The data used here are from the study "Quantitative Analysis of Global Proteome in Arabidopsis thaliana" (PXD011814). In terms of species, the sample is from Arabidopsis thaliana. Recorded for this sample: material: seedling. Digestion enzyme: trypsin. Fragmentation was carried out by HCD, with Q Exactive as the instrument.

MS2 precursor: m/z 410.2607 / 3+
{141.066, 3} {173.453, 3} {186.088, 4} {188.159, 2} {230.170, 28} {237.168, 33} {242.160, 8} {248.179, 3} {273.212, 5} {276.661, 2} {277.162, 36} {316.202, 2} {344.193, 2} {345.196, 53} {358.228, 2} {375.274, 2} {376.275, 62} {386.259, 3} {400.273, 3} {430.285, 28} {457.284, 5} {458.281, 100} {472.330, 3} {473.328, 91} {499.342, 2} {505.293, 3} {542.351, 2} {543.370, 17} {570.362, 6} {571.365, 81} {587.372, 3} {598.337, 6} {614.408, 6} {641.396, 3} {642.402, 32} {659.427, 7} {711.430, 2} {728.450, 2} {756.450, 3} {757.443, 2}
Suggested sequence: [TMT6plex]-DLLANPK[TMT6plex] (98%)
Modifications: a TMT 6/10/11-plex tag on the N-terminus and a TMT 6/10/11-plex tag on K7
Molecular formula: C50[13C]8H99N11[15N]2O15
Calculated mass: 1227.7593 Da
Error: +0.8 ppm
Matched intensity: 82%
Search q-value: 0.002
Measured neutral mass: 1227.760 Da
Order not fixed by the main ion series: none
Marked peaks: int AN = 186.088; intact tag = 230.170; y2^2 = 237.168; b1 = 345.196; y1 = 376.275; a2 = 430.285; b2 = 458.281; y2 = 473.328; a3 = 543.370; b3 = 571.365; y3 = 587.372; a4 = 614.408; b4 = 642.402; a5 = 728.450; b5 = 756.450